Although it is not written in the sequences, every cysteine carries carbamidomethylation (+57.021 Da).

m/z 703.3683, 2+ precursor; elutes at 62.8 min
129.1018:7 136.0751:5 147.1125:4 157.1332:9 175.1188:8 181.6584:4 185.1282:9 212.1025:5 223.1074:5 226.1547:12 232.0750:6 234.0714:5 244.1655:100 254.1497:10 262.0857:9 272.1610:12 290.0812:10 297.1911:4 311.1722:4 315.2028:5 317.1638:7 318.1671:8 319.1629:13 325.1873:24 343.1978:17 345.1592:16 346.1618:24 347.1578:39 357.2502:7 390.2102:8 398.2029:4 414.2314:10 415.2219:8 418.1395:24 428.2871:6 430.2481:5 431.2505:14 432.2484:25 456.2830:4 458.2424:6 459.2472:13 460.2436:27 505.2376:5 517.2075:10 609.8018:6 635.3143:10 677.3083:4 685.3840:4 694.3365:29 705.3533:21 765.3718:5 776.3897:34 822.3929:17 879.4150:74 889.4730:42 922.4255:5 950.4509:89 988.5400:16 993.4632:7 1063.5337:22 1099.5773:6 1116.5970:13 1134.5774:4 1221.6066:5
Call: LASAIAGGAPMYQR, probability 99%
PTMs: none | Chemical formula: C61H100N18O18S | Mass error: +2.6 ppm | Bonds covered: 9 of 13 | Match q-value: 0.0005 | From protein: Probable fatty acid synthase Fas (Fatty acid synthetase) (fas, P95029) | Precursor neutral mass: 1404.722 Da
Marked peaks:
- y1, 175.1188
- y5, 694.3365
- y6, 765.3718
- y7, 822.3929
- y8, 879.4150
- y9, 950.4509
- y10, 1063.5337
- y11, 1134.5774
- y12, 1221.6066
- b2, 185.1282
- b3, 272.1610
- b4, 343.1978
- b5, 456.2830
- y5-NH3, 677.3083
- b3-H2O, 254.1497
- b4-H2O, 325.1873
- a2, 157.1332
- a3, 244.1655
- a4, 315.2028
- a5, 428.2871
- immonium Y, 136.0751

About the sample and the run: In terms of species, the sample is from Mycobacterium tuberculosis H37Rv. The digesting enzyme was trypsin. The data come from Orbitrap Eclipse.